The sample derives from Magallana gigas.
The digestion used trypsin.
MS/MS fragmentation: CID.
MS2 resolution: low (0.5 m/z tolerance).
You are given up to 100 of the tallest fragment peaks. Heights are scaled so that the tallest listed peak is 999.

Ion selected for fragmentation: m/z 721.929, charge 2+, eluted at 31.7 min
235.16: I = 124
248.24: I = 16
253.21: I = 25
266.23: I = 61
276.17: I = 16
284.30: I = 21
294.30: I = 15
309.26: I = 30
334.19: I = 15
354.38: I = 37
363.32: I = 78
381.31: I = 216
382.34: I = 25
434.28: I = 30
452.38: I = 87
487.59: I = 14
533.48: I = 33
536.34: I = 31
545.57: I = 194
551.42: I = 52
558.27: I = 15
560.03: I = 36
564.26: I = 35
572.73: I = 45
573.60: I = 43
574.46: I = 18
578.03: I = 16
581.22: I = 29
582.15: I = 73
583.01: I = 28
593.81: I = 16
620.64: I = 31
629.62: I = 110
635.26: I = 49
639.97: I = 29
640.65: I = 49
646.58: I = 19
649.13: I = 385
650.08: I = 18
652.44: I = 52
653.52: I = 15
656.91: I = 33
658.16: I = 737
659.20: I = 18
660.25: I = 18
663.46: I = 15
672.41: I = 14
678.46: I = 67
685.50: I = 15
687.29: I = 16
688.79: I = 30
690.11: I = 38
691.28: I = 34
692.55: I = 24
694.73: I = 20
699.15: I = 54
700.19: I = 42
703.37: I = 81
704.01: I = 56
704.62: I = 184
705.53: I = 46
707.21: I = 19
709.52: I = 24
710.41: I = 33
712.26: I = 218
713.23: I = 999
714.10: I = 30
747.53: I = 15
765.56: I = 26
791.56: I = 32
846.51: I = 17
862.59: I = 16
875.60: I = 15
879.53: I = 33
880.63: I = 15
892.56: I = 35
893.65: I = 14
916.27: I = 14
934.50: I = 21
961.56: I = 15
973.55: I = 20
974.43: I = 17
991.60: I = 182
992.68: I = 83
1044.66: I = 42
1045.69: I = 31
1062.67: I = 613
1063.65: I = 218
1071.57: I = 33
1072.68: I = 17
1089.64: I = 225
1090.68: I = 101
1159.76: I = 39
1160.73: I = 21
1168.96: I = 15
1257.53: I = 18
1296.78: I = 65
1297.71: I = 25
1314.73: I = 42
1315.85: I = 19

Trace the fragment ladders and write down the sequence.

A neutral mass of 1441.843 Da follows from the precursor at m/z 721.929 with charge 2+.

Beginning at water plus a proton (19.018), read the y ions from the C-terminus:
y2 284.30: +265.28 = a gap, perhaps H + K/Q
y3 381.31: +97.01 = P
y4 452.38: +71.07 = A
y5 551.42: +99.04 = V
y6 652.44: +101.02 = T
y7 765.56: +113.12 = L/I
y8 879.53: +113.97 = N
y9 992.68: +113.15 = L/I
y10 1089.64: +96.96 = P
y 1314.73: +225.09 = a gap, perhaps K/Q + P
The gap from the last y ion to the whole peptide (MH+) is 128.12, which corresponds to K/Q

The b series is read from the N-terminus and starts from a proton (1.007):
b 354.38: +353.37 = a gap, left open
b 678.46: +324.08 = a gap, left open
b 791.56: +113.10 = L/I
b 892.56: +101.00 = T
b 991.60: +99.04 = V
b 1062.67: +71.07 = A
b 1159.76: +97.09 = P
Beyond the last b ion, up to the whole peptide (MH+, less water): 265.08 = a gap, perhaps H + K/Q

Partial sequence: (K/Q){225.09}PLNLTVAP{265.28}. Leu and Ile weigh the same, so both are written L.

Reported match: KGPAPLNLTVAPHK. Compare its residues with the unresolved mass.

- GPA: calculated 225.111, observed 225.09
- HK: calculated 265.154, observed 265.28
Calculated mass 1441.841 Da; observed 1441.843 Da.

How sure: very strong, 99%
Ions assigned: 284.30: y2, 354.38: b4, 363.32: y3-H2O, 381.31: y3, 382.34: y3+i, 452.38: y4, 533.48: y5-H2O, 545.57: y10²⁺, 551.42: y5, 629.62: y12²⁺, 649.13: b13²⁺ or y13-H2O²⁺, 652.44: y6, 653.52: y6+i, 658.16: y13²⁺, 678.46: b7, 713.23: p-H2O²⁺, 765.56: y7, 791.56: b8, 879.53: y8, 880.63: y8+i, 892.56: b9, 893.65: b9+i, 973.55: b10-H2O, 991.60: b10, 992.68: y9, 1044.66: b11-H2O, 1062.67: b11, 1063.65: b11+i, 1089.64: y10, 1090.68: y10+i, 1159.76: b12, 1314.73: y13, 1315.85: y13+i